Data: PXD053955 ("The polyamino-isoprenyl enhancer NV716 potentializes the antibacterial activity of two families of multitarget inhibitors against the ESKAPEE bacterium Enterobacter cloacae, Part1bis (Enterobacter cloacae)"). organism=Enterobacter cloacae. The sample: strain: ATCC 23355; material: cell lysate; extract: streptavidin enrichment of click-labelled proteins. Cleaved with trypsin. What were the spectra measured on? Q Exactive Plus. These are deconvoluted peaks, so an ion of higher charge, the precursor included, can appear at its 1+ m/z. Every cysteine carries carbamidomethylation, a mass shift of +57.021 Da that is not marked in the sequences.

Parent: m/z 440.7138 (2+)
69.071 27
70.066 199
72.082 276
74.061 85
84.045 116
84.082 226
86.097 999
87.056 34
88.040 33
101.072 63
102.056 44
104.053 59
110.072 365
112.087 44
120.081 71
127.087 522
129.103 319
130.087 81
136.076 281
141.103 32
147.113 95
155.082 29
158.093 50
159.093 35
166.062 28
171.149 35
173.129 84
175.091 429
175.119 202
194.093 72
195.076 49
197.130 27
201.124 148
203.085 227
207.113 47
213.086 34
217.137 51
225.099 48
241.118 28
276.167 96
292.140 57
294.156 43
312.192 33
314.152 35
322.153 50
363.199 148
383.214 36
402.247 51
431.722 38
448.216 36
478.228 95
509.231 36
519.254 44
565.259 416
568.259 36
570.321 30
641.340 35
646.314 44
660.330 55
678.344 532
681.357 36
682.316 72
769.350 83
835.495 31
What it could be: {"AMLSDTSR": 0.99}
Mods: none | Precursor mass error: +1.2 ppm | Intensity explained: 46% | Bond coverage: 5 of 7 | Observed mass: 879.413 Da | Order not fixed by the main ion series: A1-M2, T6-S7
Fragment ions: Imm-T (74.061) | Imm-L/I (86.097) | Imm-D (88.040) | Imm-M (104.053) | Imm-R-NH3 (112.087) | y1-NH3 (158.093) | int(LS-CO) (173.129) | a2 (175.091) | y1 (175.119) | int(LS) (201.124) | b2 (203.085) | y3 (363.199) | y4 (478.228) | y5 (565.259) | y6-H2O (660.330) | y6 (678.344)